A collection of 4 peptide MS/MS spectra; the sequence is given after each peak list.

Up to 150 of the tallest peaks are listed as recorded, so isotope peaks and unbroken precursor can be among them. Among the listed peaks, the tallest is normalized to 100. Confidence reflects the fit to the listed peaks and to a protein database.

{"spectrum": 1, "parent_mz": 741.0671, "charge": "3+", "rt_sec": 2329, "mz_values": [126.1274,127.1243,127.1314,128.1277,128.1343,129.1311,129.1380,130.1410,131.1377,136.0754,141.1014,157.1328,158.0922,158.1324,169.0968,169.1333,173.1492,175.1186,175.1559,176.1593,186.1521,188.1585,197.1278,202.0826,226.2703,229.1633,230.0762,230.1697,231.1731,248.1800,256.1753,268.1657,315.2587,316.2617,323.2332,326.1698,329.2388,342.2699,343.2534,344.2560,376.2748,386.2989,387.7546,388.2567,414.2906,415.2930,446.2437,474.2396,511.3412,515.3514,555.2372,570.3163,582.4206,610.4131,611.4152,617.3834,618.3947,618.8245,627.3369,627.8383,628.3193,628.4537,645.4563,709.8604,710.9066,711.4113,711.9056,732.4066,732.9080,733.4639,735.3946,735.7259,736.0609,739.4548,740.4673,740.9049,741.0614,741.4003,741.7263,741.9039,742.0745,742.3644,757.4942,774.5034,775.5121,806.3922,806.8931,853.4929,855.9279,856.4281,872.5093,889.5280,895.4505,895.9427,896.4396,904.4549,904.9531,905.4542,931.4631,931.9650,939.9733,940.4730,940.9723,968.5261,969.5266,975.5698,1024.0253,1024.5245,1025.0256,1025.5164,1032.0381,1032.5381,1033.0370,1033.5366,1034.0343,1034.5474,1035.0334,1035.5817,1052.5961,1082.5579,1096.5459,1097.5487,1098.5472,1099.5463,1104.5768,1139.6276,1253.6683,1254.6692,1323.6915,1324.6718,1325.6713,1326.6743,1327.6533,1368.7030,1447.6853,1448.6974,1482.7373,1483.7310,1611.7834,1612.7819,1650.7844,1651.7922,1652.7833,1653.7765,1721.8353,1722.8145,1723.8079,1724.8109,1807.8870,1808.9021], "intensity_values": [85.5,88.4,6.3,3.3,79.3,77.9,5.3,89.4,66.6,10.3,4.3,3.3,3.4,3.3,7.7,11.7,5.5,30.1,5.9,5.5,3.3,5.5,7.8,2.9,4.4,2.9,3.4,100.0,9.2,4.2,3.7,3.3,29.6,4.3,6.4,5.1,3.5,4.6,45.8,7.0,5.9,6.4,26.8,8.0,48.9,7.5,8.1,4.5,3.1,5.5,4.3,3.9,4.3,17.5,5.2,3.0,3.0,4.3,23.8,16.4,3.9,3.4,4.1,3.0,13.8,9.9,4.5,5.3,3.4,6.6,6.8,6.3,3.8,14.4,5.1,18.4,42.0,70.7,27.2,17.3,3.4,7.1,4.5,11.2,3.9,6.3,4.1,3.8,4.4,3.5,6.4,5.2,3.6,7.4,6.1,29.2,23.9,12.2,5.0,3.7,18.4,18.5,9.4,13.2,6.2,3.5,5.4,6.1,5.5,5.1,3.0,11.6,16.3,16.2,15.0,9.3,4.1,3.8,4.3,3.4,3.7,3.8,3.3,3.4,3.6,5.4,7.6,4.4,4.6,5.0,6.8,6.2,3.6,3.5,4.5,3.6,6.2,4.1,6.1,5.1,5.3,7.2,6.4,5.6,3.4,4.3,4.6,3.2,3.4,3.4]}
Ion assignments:
mz,ion
175.12,y1 +R
645.46,y3 +LK[+229.1629]
323.23,y3^2+
774.50,y4 +E
387.75,y4^2+
889.53,y5 +D
1052.60,y6 +Y
1139.63,y7 +S
570.32,y7^2+
1253.67,y8 +N
627.34,y8^2+
1368.70,y9 +D
1482.74,y10 +N
1611.78,y11 +E
806.39,y11^2+
855.93,y12^2+ +V
1807.89,y13 +P
904.45,y13^2+
939.97,y14^2+ +A
343.25,b1 +[+229.1629]-I
414.29,b2 +A
511.34,b3 +P
610.41,b4 +V
739.45,b5 +E
853.49,b6 +N
968.53,b7 +D
1082.56,b8 +N
1447.69,b11 +SYD
158.09,y1-NH3
515.35,y2-NH3
872.51,y5-NH3
618.82,y8-NH3^2+
895.45,y13-H2O^2+
895.94,y13-NH3^2+
931.46,y14-NH3^2+
315.26,a1
386.30,a2
582.42,a4
735.39,precursor-NH3^3+
741.06,precursor^3+
141.10,internal AP-CO
169.10,internal AP
169.13,internal PV-CO
197.13,internal PV
202.08,internal NS
230.08,internal ND
268.17,internal APV
326.17,internal PVE
555.24,internal PVEND
136.08,imm. Y
230.17,cleaved tag
126.13,tag reporter
127.12,tag reporter
127.13,tag reporter
128.13,tag reporter
128.13,tag reporter
129.13,tag reporter
129.14,tag reporter
130.14,tag reporter
131.14,tag reporter
231.17,cleaved tag isotope
316.26,a1 isotope
344.26,b1 isotope
388.26,y4^2+ isotope
415.29,b2 isotope
611.42,b4 isotope
627.84,y8^2+ isotope
735.73,precursor-NH3^3+ isotope
736.06,precursor-NH3^3+ 2nd isotope
741.40,precursor^3+ isotope
775.51,y4 isotope
806.89,y11^2+ isotope
856.43,y12^2+ isotope
896.44,y13-NH3^2+ isotope
904.95,y13^2+ isotope
905.45,y13^2+ 2nd isotope
931.97,y14-NH3^2+ isotope
940.47,y14^2+ isotope
940.97,y14^2+ 2nd isotope
969.53,b7 isotope
1254.67,y8 isotope
1448.70,b11 isotope
1483.73,y10 isotope
1612.78,y11 isotope
1808.90,y13 isotope
Peptide call: [+229.1629]-IAPVENDNSYDELK[+229.1629]R, probability 99%
Elemental formula: C91[13C]8H159N23[15N]2O32
Calculated monoisotopic mass: 2220.1792 Da
Mass error: +0.1 ppm
Intensity explained: 78%

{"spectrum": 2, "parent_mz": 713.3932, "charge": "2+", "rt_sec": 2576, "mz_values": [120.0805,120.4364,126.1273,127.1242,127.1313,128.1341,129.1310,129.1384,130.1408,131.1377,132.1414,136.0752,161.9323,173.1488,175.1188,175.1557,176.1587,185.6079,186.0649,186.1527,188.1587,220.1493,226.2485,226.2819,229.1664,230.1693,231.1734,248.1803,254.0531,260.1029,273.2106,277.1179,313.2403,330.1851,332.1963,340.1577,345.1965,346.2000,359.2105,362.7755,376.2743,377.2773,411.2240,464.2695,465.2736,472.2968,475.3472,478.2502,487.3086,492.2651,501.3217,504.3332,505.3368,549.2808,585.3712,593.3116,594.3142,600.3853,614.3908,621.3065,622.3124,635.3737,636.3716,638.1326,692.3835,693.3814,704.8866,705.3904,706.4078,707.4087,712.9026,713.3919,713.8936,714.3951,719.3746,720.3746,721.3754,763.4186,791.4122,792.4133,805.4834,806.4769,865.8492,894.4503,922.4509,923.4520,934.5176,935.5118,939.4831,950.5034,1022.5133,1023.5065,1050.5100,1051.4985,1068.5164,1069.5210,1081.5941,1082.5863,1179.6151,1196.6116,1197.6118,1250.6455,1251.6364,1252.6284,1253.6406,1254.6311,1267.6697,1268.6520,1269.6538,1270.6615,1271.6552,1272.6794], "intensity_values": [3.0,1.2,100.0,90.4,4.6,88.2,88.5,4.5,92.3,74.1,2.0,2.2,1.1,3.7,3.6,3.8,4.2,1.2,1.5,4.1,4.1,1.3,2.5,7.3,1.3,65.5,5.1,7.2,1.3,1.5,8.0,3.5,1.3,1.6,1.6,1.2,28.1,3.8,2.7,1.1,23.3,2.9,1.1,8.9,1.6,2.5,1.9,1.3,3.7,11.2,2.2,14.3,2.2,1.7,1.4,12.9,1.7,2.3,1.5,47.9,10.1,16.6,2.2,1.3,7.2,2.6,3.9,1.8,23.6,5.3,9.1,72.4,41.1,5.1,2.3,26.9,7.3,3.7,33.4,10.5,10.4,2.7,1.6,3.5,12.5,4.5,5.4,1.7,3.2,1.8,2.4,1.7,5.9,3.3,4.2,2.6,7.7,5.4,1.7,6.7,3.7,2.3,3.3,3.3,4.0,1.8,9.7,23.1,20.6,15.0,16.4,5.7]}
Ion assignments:
mz,ion
376.27,y1 +K[+229.1629]
504.33,y2 +Q
635.37,y3 +M
706.41,y4 +A
805.48,y5 +V
934.52,y6 +E
1081.59,y7 +F
345.20,b1 +[+229.1629]-D
492.27,b2 +F
621.31,b3 +E
720.37,b4 +V
791.41,b5 +A
922.45,b6 +M
1050.51,b7 +Q
487.31,y2-NH3
464.27,a2
593.31,a3
692.38,a4
763.42,a5
1022.51,a7
713.39,precursor^2+
277.12,internal FE
120.08,imm. F
230.17,cleaved tag
126.13,tag reporter
127.12,tag reporter
127.13,tag reporter
128.13,tag reporter
129.13,tag reporter
129.14,tag reporter
130.14,tag reporter
131.14,tag reporter
132.14,tag reporter isotope
231.17,cleaved tag isotope
346.20,b1 isotope
377.28,y1 isotope
465.27,a2 isotope
505.34,y2 isotope
594.31,a3 isotope
622.31,b3 isotope
636.37,y3 isotope
693.38,a4 isotope
707.41,y4 isotope
713.89,precursor^2+ isotope
714.40,precursor^2+ 2nd isotope
721.38,b4 isotope
792.41,b5 isotope
923.45,b6 isotope
Peptide call: [+229.1629]-DFEVAMQK[+229.1629], probability 99%
Elemental formula: C58[13C]8H106N12[15N]2O18S
Calculated monoisotopic mass: 1424.7739 Da
Mass error: -1.5 ppm
Intensity explained: 81%

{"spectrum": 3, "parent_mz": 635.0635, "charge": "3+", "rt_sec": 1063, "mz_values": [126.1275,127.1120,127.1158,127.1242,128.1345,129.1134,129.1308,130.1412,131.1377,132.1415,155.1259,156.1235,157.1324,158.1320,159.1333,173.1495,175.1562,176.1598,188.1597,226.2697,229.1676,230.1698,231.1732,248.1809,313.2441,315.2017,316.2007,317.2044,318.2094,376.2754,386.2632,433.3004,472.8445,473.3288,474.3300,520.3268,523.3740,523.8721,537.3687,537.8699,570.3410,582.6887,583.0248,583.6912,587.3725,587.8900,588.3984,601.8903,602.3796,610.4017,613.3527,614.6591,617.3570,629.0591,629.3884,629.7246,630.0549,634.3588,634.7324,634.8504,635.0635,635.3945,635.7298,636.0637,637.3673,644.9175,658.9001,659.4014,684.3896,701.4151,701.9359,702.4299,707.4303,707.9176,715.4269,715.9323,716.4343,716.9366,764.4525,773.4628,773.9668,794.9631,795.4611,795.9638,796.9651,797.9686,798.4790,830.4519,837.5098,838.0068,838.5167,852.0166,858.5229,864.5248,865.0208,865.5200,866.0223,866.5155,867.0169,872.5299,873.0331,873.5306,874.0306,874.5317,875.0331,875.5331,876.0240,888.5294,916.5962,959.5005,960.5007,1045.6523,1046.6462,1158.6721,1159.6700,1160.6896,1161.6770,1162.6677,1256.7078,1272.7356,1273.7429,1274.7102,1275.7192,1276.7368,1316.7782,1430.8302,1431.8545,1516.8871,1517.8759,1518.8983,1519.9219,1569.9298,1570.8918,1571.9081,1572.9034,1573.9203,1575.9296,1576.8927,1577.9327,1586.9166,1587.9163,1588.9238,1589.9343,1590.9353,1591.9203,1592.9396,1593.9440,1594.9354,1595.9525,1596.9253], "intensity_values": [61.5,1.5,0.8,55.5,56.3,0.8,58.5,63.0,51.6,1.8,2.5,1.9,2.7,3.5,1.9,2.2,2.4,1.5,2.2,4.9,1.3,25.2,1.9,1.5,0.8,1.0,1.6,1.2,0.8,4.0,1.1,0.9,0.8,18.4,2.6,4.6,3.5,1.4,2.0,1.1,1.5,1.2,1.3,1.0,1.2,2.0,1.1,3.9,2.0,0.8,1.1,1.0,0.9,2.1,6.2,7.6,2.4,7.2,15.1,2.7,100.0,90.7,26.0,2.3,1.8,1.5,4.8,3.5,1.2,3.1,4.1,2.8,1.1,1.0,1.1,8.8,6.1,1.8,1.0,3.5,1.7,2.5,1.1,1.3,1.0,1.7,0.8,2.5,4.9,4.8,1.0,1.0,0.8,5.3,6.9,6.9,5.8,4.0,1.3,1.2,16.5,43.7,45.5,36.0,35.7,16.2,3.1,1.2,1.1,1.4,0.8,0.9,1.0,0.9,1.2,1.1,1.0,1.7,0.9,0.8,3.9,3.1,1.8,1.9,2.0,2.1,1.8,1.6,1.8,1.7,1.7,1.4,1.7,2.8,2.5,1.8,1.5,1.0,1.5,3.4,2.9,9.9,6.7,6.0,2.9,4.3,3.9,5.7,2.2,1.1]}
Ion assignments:
mz,ion
376.28,y1 +K[+229.1629]
473.33,y2 +P
587.37,y3 +N
701.42,y4 +N
830.45,y5 +E
959.50,y6 +E
472.84,b2^2+ +[+229.1629]-K[+229.1629]K[+229.1629]
537.37,b3^2+ +E
601.89,b4^2+ +E
715.93,b6^2+ +NN
764.45,b7^2+ +P
570.34,y3-NH3
684.39,y4-NH3
629.06,precursor-H2O^3+
629.39,precursor-NH3^3+
635.06,precursor^3+
230.17,cleaved tag
126.13,tag reporter
127.12,tag reporter
128.13,tag reporter
129.13,tag reporter
130.14,tag reporter
131.14,tag reporter
132.14,tag reporter isotope
231.17,cleaved tag isotope
474.33,y2 isotope
537.87,b3^2+ isotope
629.72,precursor-NH3^3+ isotope
630.05,precursor-NH3^3+ 2nd isotope
635.39,precursor^3+ isotope
635.73,precursor^3+ 2nd isotope
636.06,precursor^3+ 3rd isotope
716.43,b6^2+ isotope
716.94,b6^2+ 2nd isotope
960.50,y6 isotope
Peptide call: [+229.1629]-K[+229.1629]K[+229.1629]EENNPK[+229.1629], probability 99%
Elemental formula: C73[13C]16H151N17[15N]4O23
Calculated monoisotopic mass: 1902.1710 Da
Mass error: -1.2 ppm
Intensity explained: 59%

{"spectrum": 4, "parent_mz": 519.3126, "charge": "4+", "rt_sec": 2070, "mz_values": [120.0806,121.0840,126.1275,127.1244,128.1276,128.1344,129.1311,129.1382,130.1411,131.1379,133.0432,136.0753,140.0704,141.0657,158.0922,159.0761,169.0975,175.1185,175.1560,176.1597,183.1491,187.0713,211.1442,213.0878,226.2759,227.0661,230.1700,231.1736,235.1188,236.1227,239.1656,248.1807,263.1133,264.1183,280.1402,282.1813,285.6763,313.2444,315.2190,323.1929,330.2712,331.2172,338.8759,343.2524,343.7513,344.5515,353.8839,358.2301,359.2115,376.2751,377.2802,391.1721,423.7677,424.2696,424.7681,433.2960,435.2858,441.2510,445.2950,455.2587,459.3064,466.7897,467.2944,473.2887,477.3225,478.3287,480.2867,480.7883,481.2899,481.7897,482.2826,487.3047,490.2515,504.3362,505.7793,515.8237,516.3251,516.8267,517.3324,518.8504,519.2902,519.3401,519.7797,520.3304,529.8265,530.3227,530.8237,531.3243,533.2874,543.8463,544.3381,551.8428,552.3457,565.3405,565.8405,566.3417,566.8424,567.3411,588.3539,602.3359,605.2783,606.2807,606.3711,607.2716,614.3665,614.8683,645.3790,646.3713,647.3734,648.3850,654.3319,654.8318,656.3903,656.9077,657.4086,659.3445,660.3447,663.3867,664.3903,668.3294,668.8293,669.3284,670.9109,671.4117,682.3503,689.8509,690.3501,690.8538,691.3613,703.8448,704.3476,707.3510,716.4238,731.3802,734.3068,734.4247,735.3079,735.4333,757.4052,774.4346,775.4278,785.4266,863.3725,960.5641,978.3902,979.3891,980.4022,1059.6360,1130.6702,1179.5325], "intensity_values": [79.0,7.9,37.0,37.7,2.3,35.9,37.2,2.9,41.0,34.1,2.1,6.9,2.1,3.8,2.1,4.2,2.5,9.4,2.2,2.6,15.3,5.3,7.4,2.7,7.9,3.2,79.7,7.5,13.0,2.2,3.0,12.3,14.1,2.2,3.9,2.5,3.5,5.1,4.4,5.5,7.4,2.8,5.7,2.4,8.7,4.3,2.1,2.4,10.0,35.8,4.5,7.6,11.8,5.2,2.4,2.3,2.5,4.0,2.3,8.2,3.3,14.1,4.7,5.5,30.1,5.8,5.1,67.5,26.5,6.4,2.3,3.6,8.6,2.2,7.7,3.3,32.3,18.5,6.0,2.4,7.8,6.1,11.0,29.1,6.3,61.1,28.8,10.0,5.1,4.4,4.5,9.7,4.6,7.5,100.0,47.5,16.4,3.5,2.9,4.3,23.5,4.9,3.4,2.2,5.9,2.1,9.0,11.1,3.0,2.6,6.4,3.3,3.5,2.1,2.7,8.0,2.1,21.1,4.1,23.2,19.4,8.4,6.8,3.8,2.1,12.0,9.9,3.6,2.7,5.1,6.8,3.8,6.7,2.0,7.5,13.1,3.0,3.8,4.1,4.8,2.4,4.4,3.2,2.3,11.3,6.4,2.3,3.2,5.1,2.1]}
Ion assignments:
mz,ion
376.28,y1 +K[+229.1629]
477.32,y2 +T
239.17,y2^2+
606.37,y3 +E
663.39,y4 +G
734.42,y5 +A
343.75,b2^2+ +[+229.1629]-K[+229.1629]V
423.77,b3^2+ +C[+57.0215]
960.56,b4 +N
480.79,b4^2+
1059.64,b5 +V
530.32,b5^2+
1130.67,b6 +A
565.84,b6^2+
614.37,b7^2+ +P
670.91,b8^2+ +I
588.35,y3-H2O
645.38,y4-H2O
323.19,y4-H2O^2+
282.18,internal API
133.04,imm. C(cam)
230.17,cleaved tag
126.13,tag reporter
127.12,tag reporter
128.13,tag reporter
128.13,tag reporter
129.13,tag reporter
129.14,tag reporter
130.14,tag reporter
131.14,tag reporter
231.17,cleaved tag isotope
377.28,y1 isotope
424.27,b3^2+ isotope
424.77,b3^2+ 2nd isotope
478.33,y2 isotope
481.29,b4^2+ isotope
481.79,b4^2+ 2nd isotope
530.82,b5^2+ isotope
531.32,b5^2+ 2nd isotope
566.34,b6^2+ isotope
566.84,b6^2+ 2nd isotope
567.34,b6^2+ 3rd isotope
614.87,b7^2+ isotope
664.39,y4 isotope
671.41,b8^2+ isotope
735.43,y5 isotope
Peptide call: [+229.1629]-K[+229.1629]VC[+57.0215]NVAPIAGETK[+229.1629], probability 99%
Elemental formula: C83[13C]12H163N20[15N]3O25S
Calculated monoisotopic mass: 2073.2225 Da
Mass error: -0.6 ppm
Intensity explained: 54%

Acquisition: The sample derives from Homo sapiens. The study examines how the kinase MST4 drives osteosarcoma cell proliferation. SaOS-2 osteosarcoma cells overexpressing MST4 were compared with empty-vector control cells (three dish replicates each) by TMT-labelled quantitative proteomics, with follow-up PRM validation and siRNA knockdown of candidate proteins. Peptides were generated by digestion with trypsin. How were the spectra acquired? On Orbitrap Fusion, using HCD.